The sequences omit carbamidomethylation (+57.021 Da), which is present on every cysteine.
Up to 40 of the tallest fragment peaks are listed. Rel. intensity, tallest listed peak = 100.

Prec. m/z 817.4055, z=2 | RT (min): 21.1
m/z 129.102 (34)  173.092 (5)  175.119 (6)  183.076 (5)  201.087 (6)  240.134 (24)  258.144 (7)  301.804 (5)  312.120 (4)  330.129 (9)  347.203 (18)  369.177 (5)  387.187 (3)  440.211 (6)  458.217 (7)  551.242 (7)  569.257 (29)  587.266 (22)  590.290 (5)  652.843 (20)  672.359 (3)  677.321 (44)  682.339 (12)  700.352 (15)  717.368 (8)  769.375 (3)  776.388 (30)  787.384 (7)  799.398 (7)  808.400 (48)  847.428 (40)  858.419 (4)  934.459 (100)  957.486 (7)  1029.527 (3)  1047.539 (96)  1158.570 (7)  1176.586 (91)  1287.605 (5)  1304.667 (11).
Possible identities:
1. EAEKELSAVSQDATR [very strong, 99%]
Mods: none
Calculated monoisotopic mass: 1632.7955 Da
Cleavages seen: 11 of 14
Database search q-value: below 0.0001
Protein match: BSD domain-containing protein (SMACR_06329, A0A8S8ZWI4)
Protein positions: 70-84
Organism: Sordaria macrospora
Observed mass: 1632.796 Da
Order taken from the database: E1-A2, Q11-D12, A13-T14
Identified fragments:
934.459  y9
1047.539  y10
1176.586  y11
808.400  precursor-H2O^2+
677.321  y6
847.428  y8
776.388  y7
569.257  b5-H2O
240.134  int(EK-H2O)
587.266  b5
652.843  y12^2+
347.203  y3
700.352  b6
682.339  b6-H2O
1304.667  y12
330.129  b3
717.368  y13^2+
1158.570  y11-H2O
258.144  int(EK)
957.486  b9
787.384  b7
201.087  b2
440.211  b4-H2O
175.119  y1
183.076  b2-H2O
1287.605  b12
590.290  y5
369.177  int(EKE-H2O)
173.092  a2
858.419  b8
312.120  b3-H2O
769.375  b7-H2O
672.359  a6
1029.527  y10-H2O
387.187  int(EKE)

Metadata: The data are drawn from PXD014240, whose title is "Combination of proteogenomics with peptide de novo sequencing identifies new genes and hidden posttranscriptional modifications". Source species: Sordaria macrospora. Conditions of this sample: strain: R19027 (wild type); genotype: wild type; genome: PRJNA391581; material: mycelium; time: 7 days; medium: BMM liquid medium; method: trypsin digestion, pH 8. Peptides were produced with trypsin as the protease.